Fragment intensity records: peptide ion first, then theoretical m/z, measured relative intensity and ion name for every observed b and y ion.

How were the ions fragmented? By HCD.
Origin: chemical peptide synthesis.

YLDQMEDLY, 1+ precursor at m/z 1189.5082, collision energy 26
277.155  13 <b2>
295.165  2 <y2>
392.182  18 <b3>
410.192  1 <y3>
520.240  38 <b4>
539.235  2 <y4>
651.281  40 <b5>
670.275  8 <y5>
780.323  43 <b6>
798.334  6 <y6>
895.350  100 <b7>
913.361  3 <y7>
1008.434  60 <b8>
1026.445  1 <y8>

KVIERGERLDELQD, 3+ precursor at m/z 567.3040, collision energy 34
134.045  36 <y1>
228.171  2 <b2>
262.103  8 <y2>
484.785  3 <b8^2>
598.841  50 <b10^2>
615.807  2 <y10^2>
663.362  100 <b11^2>
680.329  2 <y11^2>
719.904  67 <b12^2>
736.871  23 <y12^2>
783.934  18 <b13^2>
786.405  23 <y13^2>

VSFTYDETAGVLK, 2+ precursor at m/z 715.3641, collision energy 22
147.113  11 <y1>
187.108  27 <b2>
260.197  25 <y2>
334.176  9 <b3>
359.265  4 <y3>
416.287  13 <y4>
435.224  33 <b4>
487.324  9 <y5>
498.256  4 <y9^2>
548.780  9 <y10^2>
588.372  15 <y6>
598.287  9 <b5>
622.314  100 <y11^2>
665.830  18 <y12^2>
713.314  5 <b6>
717.414  20 <y7>
832.441  76 <y8>
842.357  4 <b7>
995.504  100 <y9>
1014.441  2 <b9>
1071.463  4 <b10>
1096.552  82 <y10>
1170.531  7 <b11>
1243.620  33 <y11>
1283.615  4 <b12>
1330.652  18 <y12>

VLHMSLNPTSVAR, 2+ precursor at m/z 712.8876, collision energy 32
175.119  10 <y1>
213.160  2 <b2>
246.156  2 <y2>
350.219  70 <b3>
432.257  2 <y4>
481.259  9 <b4>
533.304  2 <y5>
538.282  3 <y10^2>
568.291  11 <b5>
606.811  100 <y11^2>
630.357  41 <y6>
663.353  14 <y12^2>
681.375  5 <b6>
744.400  34 <y7>
795.418  8 <b7>
857.484  29 <y8>
944.516  76 <y9>
1075.556  69 <y10>
1212.615  13 <y11>

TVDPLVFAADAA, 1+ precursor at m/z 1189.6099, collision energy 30
201.123  9 <b2>
316.150  41 <b3>
413.203  38 <b4>
526.287  75 <b5>
625.356  100 <b6>
772.424  42 <b7>
843.461  32 <b8>
914.498  11 <b9>